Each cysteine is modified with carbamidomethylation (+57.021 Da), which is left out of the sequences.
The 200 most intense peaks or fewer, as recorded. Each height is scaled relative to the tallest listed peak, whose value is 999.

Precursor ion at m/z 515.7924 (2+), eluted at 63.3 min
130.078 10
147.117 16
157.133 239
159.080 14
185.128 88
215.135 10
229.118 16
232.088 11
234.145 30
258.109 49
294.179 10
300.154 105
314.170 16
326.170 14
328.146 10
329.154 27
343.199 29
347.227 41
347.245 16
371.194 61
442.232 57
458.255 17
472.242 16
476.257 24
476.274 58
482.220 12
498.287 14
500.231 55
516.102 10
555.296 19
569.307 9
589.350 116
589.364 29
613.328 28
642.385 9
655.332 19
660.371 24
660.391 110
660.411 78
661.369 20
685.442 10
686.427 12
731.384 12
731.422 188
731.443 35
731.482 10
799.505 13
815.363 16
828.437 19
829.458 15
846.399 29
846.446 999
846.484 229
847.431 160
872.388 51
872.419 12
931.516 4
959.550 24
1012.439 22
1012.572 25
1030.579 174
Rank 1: AIDAALELSK - confident
Modifications: none
Calculated monoisotopic mass: 1029.5706 Da
Error: -0.4 ppm
Matched intensity: 68%
Cleavages seen: 8 of 9
Organism: Fasciola hepatica
Observed mass: 1029.570 Da
Residues the ladder does not order: S9-K10
Assigned peaks: 846.446 y8 | 157.133 a2 | 731.422 y7 | 1030.579 prec | 589.350 y5 | 660.391 y6 | 300.154 b3 | 185.128 b2 | 371.194 b4 | 476.274 y4 | 442.232 b5 | 258.109 internal-DAA | 347.227 y3 | 234.145 y2 | 343.199 a4 | 959.550 y9 | 828.437 y8-18 | 458.255 y4-18 | 229.118 internal-ID | 314.170 internal-ALE | 642.385 y6-18

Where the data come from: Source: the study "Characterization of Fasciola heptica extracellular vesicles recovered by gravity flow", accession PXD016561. This one is from Fasciola hepatica. Sample conditions: material: extracellular vesicles from excretory-secretory products; time: adult stage, 5 h culture; extract: gravity flow dialysis isolation. For digestion, trypsin was used.